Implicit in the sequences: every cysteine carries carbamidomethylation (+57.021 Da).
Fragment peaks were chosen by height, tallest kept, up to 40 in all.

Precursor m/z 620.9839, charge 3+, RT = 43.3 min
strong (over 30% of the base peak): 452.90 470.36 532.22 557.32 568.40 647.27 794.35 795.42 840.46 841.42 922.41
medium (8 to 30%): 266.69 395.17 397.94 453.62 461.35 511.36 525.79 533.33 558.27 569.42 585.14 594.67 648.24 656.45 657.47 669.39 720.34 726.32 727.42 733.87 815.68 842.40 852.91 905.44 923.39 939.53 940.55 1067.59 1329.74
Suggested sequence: RIQGLTGNVQFDHYGR
Posterior probability: 0.99
Next best: n/a
Elemental formula: C81H125N27O24 | Monoisotopic mass: 1859.9391 Da | Matched intensity: 80% | Bond coverage: 10 of 15 | Observed mass: 1859.930 Da | Peptide ends: one end was not made by the enzyme
Fragment ions: y3+ 395.17, y4+ 532.22, y4++ 266.69, y5+ 647.27, y6+ 794.35, y6++ 397.94, y7+ 922.41, y8++ 511.36, y15++ 852.91, b6+ 669.39, b7+ 726.32, b8+ 840.46, b9+ 939.53, b9++ 470.36, b10+ 1067.59, b12+ 1329.74, b13++ 733.87, b14++ 815.68, y7-NH3+ 905.44, b9-H2O++ 461.35, b12-H2O++ 656.45, y9++ or b5+ 568.40, y4+ isotope 533.33, y5+ isotope 648.24, b7+ isotope 727.42, y6+ isotope 795.42, b8+ isotope 841.42, y7+ isotope 923.39

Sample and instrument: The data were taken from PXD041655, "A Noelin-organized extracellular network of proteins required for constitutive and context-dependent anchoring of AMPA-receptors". Organisms in this study: Mus musculus and Rattus norvegicus. Sample conditions: method: Orbitrap Elite, nanoLC-MS/MS, CID top-10, positive; genotype: wild type; treatment: affinity purification with anti-His-tag antibody. Digestion of the proteins employed trypsin. Fragmentation by CID. The fragment scans are low resolution (about ±0.5 m/z).